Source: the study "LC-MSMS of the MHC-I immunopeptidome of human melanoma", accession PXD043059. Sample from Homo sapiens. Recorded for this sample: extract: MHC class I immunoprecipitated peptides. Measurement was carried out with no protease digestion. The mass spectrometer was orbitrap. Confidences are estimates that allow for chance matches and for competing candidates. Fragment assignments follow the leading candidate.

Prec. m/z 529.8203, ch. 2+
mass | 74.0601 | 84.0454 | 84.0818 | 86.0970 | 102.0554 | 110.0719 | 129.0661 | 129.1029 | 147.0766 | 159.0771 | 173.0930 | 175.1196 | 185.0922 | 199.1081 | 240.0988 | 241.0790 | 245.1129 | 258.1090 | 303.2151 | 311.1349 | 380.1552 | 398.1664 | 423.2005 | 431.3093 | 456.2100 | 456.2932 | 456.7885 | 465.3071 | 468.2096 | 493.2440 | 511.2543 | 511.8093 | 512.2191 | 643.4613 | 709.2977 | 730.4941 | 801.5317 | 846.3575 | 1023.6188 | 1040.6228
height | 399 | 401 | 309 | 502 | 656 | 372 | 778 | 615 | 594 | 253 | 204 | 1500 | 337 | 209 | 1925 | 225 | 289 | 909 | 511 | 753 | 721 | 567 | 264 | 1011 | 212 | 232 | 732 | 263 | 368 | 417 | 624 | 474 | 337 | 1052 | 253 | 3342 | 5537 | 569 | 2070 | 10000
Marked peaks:
* 84.0454 = E-H2O immonium
* 84.0818 = K-NH3 immonium
* 86.0970 = L/I immonium
* 102.0554 = a1
* 159.0771 = int AS
* 175.1196 = y1
* 240.0988 = b2-H2O
* 241.0790 = b2-NH3
* 258.1090 = b2
* 303.2151 = y2
* 311.1349 = b3-H2O
* 398.1664 = b4-H2O
* 431.3093 = y3
* 456.2932 = y8-H2O(2+)
* 456.7885 = y8-NH3(2+)
* 511.2543 = b5-H2O
* 643.4613 = y5
* 730.4941 = y6
* 801.5317 = y7
Rank 1: EQASIVKKR
Match probability: 0.99
Competing matches: none close
Monoisotopic mass: 1057.6244 Da; Precursor error: +1.6 ppm; Intensity explained: 52%; Bonds covered: 6 of 8; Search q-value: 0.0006; Protein: Desmoplakin (DSP, P15924); Precursor neutral mass: 1057.626 Da; Order not shown by the fragments: E1-Q2, I5-V6